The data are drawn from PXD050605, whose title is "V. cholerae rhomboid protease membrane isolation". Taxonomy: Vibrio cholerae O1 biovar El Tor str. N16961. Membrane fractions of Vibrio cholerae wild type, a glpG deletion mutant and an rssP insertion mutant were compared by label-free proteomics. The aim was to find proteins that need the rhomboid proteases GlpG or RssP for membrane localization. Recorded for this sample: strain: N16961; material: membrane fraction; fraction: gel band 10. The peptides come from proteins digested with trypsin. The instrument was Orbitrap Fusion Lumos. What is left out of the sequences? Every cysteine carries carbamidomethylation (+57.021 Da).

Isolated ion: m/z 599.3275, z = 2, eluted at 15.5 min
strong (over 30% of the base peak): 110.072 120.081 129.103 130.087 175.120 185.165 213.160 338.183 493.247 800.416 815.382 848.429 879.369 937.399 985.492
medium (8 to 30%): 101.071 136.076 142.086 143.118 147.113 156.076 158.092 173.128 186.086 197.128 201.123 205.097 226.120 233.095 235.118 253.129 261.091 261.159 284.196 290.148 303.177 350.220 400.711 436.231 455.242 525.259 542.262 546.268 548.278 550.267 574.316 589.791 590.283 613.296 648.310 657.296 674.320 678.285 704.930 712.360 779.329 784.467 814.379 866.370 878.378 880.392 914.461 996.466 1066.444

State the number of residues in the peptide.
11 residues long.

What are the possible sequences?
VLANPELAENK
Match probability: 0.99

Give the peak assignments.
147.113 is y1; 261.159 is y2; 574.316 is y5; 800.416 is y7; 400.711 is y7 2+; 914.461 is y8; 985.492 is y9; 493.247 is y9 2+; 213.160 is b2; 284.196 is b3; 129.103 is y1-H2O; 130.087 is y1-NH3; 185.165 is a2